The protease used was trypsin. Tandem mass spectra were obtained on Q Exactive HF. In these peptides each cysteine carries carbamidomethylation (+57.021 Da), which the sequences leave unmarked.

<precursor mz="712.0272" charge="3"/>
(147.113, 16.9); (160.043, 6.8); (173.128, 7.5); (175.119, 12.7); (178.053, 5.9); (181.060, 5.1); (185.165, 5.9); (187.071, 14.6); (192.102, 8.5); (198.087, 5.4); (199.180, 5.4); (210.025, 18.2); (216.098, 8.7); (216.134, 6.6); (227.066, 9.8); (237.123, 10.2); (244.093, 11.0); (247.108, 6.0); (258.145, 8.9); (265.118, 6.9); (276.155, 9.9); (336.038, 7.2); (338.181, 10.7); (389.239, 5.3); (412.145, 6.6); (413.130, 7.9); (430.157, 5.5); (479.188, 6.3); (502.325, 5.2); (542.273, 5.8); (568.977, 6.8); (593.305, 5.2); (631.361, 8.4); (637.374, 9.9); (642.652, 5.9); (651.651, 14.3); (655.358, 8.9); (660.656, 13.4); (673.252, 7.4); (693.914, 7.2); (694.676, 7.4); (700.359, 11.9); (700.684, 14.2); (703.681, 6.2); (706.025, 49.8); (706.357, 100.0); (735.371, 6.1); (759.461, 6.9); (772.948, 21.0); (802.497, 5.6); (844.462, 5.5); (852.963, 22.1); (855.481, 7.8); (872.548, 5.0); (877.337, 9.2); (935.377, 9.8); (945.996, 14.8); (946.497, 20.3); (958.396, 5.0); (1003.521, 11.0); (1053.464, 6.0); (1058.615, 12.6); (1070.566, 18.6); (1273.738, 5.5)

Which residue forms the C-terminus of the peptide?
Lysine, i.e. K.

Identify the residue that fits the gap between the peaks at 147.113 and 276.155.
It works out to 129.042, which fits glutamate (E) (residue mass 129.043).

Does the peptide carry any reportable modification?
No reportable modification.

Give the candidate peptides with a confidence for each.
1) QDGECGTLSKGELKELLEK [99%]

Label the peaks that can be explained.
147.113 (y1+), 187.071 (GE internal), 216.098 (a2+), 216.134 (SK internal), 227.066 (b2-NH3+), 244.093 (b2+), 258.145 (y2-H2O+), 276.155 (y2+), 389.239 (y3+), 412.145 (b4-H2O+), 413.130 (b4-NH3+), 430.157 (b4+), 502.325 (y4+), 631.361 (y5+), 637.374 (y11++), 693.914 (y12++), 706.025 (prec-H2O+++), 706.357 (prec-NH3+++), 759.461 (y6+), 772.948 (y14++), 852.963 (y15++), 872.548 (y7+), 945.996 (y17++), 946.497 (y17++ 13C), 1058.615 (y9+), 1273.738 (y11+)

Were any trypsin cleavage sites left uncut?
n = 2; after K10 and K14.

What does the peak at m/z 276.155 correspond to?
The ion y2+ gives the peak at m/z 276.155; it corresponds to the last 2 residues (EK), charge 1+.